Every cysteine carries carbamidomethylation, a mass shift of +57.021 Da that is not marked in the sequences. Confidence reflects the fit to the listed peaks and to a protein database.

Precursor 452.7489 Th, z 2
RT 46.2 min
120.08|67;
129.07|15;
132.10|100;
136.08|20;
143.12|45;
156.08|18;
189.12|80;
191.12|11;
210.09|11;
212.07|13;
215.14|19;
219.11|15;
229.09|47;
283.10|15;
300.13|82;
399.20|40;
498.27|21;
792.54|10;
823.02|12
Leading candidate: NNAVVFAGL (99%)
PTMs: none; Molecular formula: C41H65N11O12; Calculated monoisotopic mass: 903.4814 Da; Error: +2.0 ppm; Intensity explained: 79%; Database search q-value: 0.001; Termini: one end was not made by the enzyme
Peak identities:
132.10 → y1
300.13 → b3
189.12 → y2
120.08 → imm(F)
229.09 → b2
399.20 → b4
498.27 → b5
219.11 → FA internal
129.07 → AG internal
283.10 → b3-NH3
212.07 → b2-NH3
191.12 → FA-CO internal

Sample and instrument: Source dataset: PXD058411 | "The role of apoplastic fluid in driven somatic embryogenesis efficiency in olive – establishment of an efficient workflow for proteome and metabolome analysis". organism=Olea europaea subsp. europaea. Proteins were digested with trypsin. MS/MS acquired on Orbitrap Exploris 240.